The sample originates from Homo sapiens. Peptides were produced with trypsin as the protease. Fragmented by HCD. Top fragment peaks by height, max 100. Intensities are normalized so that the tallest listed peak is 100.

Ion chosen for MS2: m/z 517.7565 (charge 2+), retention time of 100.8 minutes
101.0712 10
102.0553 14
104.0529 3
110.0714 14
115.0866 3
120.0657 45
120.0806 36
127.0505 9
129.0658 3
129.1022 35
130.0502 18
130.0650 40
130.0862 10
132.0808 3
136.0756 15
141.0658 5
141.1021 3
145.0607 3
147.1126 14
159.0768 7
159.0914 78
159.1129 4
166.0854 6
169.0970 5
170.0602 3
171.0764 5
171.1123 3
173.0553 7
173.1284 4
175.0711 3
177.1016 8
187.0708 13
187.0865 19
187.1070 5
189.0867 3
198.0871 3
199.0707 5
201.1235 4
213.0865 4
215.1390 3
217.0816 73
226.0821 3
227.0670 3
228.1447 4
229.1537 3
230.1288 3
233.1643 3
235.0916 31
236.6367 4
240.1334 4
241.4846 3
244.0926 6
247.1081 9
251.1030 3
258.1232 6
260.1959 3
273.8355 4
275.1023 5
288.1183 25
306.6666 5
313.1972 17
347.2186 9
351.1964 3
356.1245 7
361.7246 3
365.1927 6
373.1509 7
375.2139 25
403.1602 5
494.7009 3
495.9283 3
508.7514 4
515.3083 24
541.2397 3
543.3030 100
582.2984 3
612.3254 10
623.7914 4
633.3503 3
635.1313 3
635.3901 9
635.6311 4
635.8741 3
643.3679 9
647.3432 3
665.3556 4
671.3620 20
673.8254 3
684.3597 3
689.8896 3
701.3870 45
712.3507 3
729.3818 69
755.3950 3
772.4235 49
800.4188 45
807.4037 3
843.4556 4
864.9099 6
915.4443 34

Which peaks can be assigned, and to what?
| m/z | ion |
|---|---|
| 120.0657 | y_1 +T |
| 235.0916 | y_2 +D |
| 228.1447 | b_2 +RA |
| 375.2139 | b_3 +F |
| 236.6367 | b_4^2 +P |
| 543.3030 | b_5 +A |
| 729.3818 | b_6 +W |
| 365.1927 | b_6^2 |
| 800.4188 | b_7 +A |
| 915.4443 | b_8 +D |
| 102.0553 | y_1-H2O |
| 217.0816 | y_2-H2O |
| 288.1183 | y_3-H2O |
| 712.3507 | b_6-NH3 |
| 347.2186 | a_3 |
| 515.3083 | a_5 |
| 701.3870 | a_6 |
| 772.4235 | a_7 |
| 508.7514 | precursor-H2O^2 |
| 141.1021 | int(PA-CO) |
| 159.0768 | int(AD-CO) |
| 169.0970 | int(PA) |
| 187.0708 | int(AD) |
| 230.1288 | int(AW-CO) |
| 258.1232 | int(AW) |
| 373.1509 | int(WAD) |
| 541.2397 | int(PAWAD) |
| 120.0806 | F immonium |
| 159.0914 | W immonium |

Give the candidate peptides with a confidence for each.
RAFPAWADT [99%]

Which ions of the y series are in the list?
y1 and y2.